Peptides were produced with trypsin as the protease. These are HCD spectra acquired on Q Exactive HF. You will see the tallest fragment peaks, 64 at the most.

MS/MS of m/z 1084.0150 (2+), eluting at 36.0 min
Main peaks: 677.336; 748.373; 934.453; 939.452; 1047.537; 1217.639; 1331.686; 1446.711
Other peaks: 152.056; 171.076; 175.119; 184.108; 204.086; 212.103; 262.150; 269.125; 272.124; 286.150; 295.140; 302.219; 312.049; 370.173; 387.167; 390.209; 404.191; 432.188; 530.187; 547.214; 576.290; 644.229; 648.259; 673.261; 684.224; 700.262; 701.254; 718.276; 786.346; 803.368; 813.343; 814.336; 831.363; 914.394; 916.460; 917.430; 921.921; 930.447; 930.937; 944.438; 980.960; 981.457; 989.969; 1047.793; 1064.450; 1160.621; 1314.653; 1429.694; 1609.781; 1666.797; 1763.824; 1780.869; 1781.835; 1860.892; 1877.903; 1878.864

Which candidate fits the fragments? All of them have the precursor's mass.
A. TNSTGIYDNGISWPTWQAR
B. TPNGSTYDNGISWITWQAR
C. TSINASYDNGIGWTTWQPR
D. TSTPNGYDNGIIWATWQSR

D, sequence TSTPNGYDNGIIWATWQSR.

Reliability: 0.99
Fragment ions: 171.076 -> b2-H2O | 175.119 -> y1 | 184.108 -> int PN-CO | 212.103 -> int PN | 262.150 -> y2 | 269.125 -> int PNG | 272.124 -> b3-H2O | 370.173 -> int TPNG | 390.209 -> y3 | 432.188 -> int PNGY | 547.214 -> int PNGYD | 576.290 -> y4 | 677.336 -> y5 | 748.373 -> y6 | 917.430 -> y7-NH3 | 930.447 -> y16-H2O^2 | 930.937 -> y16-NH3^2 | 934.453 -> y7 | 939.452 -> y16^2 | 980.960 -> y17-H2O^2 | 981.457 -> y17-NH3^2 | 989.969 -> y17^2 | 1047.537 -> y8 | 1160.621 -> y9 | 1217.639 -> y10 | 1314.653 -> y11-NH3 | 1331.686 -> y11 | 1429.694 -> y12-NH3 | 1446.711 -> y12 | 1609.781 -> y13 | 1666.797 -> y14 | 1763.824 -> y15-NH3 | 1877.903 -> y16